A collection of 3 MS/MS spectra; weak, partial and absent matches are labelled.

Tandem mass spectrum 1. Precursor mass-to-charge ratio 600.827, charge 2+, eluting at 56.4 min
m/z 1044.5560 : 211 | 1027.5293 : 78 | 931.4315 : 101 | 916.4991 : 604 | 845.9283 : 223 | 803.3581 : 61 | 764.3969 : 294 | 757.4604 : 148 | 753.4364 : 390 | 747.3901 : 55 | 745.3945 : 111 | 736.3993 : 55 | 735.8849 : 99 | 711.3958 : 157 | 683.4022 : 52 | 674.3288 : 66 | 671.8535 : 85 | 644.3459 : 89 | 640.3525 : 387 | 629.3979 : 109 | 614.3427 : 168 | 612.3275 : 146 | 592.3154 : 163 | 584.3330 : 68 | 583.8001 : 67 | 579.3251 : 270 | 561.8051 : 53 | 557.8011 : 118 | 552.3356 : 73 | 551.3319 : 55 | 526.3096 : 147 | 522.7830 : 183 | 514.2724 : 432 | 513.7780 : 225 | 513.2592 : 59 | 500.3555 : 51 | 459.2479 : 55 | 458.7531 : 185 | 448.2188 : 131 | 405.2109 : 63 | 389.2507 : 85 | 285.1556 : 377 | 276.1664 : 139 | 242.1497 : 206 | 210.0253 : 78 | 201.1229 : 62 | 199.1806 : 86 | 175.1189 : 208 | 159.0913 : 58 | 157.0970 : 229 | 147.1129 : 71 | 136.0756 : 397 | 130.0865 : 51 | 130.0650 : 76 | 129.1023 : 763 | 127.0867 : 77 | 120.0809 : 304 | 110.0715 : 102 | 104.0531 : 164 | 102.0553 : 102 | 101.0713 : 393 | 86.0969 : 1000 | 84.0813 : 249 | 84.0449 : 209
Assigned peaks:
imm(Q-NH3)	84.04
imm(L/I)	86.10
imm(Q)	101.07
imm(H)	110.07
a(1)+	129.10
imm(Y)	136.08
b(1)+	157.10
y(1)+	175.12
y(2)+	276.17
b(2)+	285.16
y(3)+	389.25
int. QYL	405.21
b(3)+	448.22
y(7)++	458.75
y(8)-NH3++	514.27
y(8)++	522.78
y(4)+	526.31
precursor-NH3++	592.32
y(5)+	640.35
y(6)+	753.44
y(7)+	916.50
y(8)-NH3+	1027.53
y(8)+	1044.56
Best candidate: [Carbamyl]-IQYLNHITR
Match probability: 0.90
Other contenders: n/a
Backbone bonds with an ion: 8 of 8 | Protein match: E3 ubiquitin-protein ligase SMURF2 (SMURF2, Q9HAU4) | Taxon: Homo sapiens

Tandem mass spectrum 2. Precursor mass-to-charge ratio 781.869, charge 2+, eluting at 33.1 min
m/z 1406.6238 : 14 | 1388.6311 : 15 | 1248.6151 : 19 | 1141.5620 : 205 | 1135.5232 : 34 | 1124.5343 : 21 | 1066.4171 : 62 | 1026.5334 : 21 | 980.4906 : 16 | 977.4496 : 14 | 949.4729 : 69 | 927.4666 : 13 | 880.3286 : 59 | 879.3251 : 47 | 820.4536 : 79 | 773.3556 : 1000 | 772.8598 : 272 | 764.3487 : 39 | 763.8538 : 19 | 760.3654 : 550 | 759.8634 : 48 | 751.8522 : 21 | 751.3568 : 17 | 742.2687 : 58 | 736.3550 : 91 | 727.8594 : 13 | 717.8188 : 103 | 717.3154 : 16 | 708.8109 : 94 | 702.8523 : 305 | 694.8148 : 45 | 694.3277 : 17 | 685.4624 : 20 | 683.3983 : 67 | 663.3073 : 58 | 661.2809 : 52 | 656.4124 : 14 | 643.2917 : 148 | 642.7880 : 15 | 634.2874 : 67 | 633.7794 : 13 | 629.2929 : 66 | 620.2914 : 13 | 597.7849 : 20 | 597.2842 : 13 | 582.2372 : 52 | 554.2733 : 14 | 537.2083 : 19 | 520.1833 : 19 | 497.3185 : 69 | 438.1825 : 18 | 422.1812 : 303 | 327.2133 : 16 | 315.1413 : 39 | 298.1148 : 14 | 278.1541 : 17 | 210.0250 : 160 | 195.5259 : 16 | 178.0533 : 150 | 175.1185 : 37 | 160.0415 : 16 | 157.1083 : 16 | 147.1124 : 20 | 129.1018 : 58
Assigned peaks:
y(1)-H2O+	157.11
y(1)+	175.12
b(2)-NH3+	298.11
b(2)+	315.14
int. RIG	327.21
y(3)+	422.18
y(4)-NH3+	520.18
y(4)+	537.21
b(12)-NH3++	642.79
b(13)++	694.81
y(13)++	702.85
precursor-H2O++	772.86
precursor-NH3++	773.36
b(9)+	927.47
y(9)+	977.45
b(10)+	1026.53
b(11)-NH3+	1124.53
y(11)+	1135.52
b(11)+	1141.56
y(12)+	1248.62
b(13)+	1388.63
Best candidate: [Carbamyl]-DRIGTGGQVVDC[Carbamidomethyl]SR
Match probability: 0.75
Other contenders: n/a

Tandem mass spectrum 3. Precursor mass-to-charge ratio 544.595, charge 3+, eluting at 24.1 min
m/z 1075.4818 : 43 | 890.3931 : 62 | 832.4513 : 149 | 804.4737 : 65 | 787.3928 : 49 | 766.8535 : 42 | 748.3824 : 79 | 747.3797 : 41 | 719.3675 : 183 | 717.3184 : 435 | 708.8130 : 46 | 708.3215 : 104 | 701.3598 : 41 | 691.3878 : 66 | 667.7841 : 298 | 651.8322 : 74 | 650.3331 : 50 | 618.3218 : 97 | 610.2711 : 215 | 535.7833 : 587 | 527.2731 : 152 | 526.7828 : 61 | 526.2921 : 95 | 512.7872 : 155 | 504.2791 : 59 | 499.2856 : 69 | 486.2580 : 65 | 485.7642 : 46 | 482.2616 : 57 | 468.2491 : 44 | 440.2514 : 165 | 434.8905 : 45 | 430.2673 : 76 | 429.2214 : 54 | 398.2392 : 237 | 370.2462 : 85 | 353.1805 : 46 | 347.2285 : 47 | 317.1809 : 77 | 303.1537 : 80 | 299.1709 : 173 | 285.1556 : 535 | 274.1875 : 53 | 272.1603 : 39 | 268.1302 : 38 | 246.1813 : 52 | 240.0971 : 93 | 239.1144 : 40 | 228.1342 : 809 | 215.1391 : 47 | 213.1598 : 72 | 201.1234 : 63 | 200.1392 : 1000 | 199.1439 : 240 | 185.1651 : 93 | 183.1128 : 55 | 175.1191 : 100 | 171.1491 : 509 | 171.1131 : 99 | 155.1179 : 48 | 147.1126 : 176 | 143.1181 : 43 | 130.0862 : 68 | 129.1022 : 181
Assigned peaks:
y(1)-H2O+	129.10
y(1)-NH3+	130.09
y(1)+	147.11
a(2)+	171.15
b(2)+	199.14
y(2)+	246.18
y(3)+	347.23
y(12)++	610.27
y(6)+	650.33
y(13)++	667.78
y(14)++	717.32
y(15)++	766.85
y(7)+	787.39
y(10)+	1075.48
Best candidate: VVVDGSGQCHSTDTVK
Match probability: 0.99
Other contenders: n/a
Backbone bonds with an ion: 10 of 15 | Protein match: E3 ubiquitin-protein ligase SMURF2 (SMURF2, Q9HAU4) | Taxon: Homo sapiens

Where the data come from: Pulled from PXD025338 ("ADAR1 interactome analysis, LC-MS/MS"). The biological material was derived from Homo sapiens. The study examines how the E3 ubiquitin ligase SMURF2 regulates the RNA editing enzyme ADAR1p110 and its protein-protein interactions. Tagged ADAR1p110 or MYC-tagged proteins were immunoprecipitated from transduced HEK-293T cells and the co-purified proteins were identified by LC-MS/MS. The enzyme used for digestion was trypsin. Instrument used: Q Exactive. Fragmentation used: HCD.